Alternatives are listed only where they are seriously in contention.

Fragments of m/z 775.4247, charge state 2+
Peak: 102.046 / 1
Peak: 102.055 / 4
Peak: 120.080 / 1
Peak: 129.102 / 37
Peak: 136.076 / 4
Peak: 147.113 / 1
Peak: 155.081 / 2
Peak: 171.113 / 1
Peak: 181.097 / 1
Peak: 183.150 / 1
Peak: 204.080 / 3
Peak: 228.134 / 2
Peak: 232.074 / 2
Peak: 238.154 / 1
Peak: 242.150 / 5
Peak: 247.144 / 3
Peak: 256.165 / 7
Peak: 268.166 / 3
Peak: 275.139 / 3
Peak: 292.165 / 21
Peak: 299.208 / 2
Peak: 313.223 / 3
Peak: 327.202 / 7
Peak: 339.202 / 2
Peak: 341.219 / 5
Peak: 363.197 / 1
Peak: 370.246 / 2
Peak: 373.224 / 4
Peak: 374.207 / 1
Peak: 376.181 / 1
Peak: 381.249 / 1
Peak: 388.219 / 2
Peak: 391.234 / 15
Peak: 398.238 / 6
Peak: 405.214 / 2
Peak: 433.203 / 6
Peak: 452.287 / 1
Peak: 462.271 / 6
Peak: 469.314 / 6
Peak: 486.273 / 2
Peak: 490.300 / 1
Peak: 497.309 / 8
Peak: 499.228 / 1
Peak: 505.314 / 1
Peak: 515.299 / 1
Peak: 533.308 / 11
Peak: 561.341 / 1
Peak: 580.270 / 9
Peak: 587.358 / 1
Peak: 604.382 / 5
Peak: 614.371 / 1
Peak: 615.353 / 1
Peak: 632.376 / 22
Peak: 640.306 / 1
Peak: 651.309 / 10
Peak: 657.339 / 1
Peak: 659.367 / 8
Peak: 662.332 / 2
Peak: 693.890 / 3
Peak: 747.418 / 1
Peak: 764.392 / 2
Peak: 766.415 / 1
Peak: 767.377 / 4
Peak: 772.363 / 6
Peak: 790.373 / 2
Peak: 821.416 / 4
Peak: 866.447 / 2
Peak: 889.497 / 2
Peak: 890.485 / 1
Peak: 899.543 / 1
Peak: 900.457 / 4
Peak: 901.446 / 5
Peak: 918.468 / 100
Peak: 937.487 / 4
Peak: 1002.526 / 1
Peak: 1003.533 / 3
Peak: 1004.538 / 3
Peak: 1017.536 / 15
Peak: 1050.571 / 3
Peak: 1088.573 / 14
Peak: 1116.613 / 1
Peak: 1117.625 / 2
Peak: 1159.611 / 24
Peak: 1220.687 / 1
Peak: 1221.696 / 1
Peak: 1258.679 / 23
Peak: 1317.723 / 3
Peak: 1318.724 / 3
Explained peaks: [(147.11, "y1"), (376.18, "y3"), (433.20, "y4"), (580.27, "y5"), (651.31, "y6"), (764.39, "y7"), (821.42, "y8"), (918.47, "y9"), (1017.54, "y10"), (1088.57, "y11"), (1159.61, "y12"), (1258.68, "y13"), (693.89, "y14^2+"), (292.17, "b2"), (391.23, "b3"), (462.27, "b4"), (533.31, "b5"), (632.38, "b6"), (899.54, "b9"), (129.10, "y1-H2O"), (900.46, "y9-H2O"), (901.45, "y9-NH3"), (275.14, "b2-NH3"), (373.22, "b3-H2O"), (374.21, "b3-NH3"), (515.30, "b5-H2O"), (614.37, "b6-H2O"), (615.35, "b6-NH3"), (505.31, "a5"), (604.38, "a6"), (766.42, "prec-H2O^2+"), (155.08, "int. PG"), (171.11, "int. VA"), (242.15, "int. VAA"), (268.17, "int. AVP"), (299.21, "int. KVA"), (339.20, "int. AAVP"), (341.22, "int. VAAV"), (370.25, "int. KVAA"), (486.27, "int. PGIAF"), (120.08, "Imm-F"), (136.08, "Imm-Y")]
Peptide matches:
1. YKVAAVPGIAFGNDK: firm
Modified residues: none; Elemental formula: C72H112N18O20; Calculated mass: 1548.8300 Da; Mass error: +3.1 ppm; Explained intensity: 76%; Measured neutral mass: 1548.835 Da; Residues whose order the peaks leave open: N13-D14

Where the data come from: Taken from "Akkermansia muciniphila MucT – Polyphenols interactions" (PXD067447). The material is from Akkermansia muciniphila ATCC BAA-835. Sample conditions: strain: MucT (ATCC BAA-835); material: cells; medium: basal medium; treatment: vehicle control; time: 12 h. Protease: trypsin. MS/MS on Orbitrap Exploris 480, fragmentation by HCD.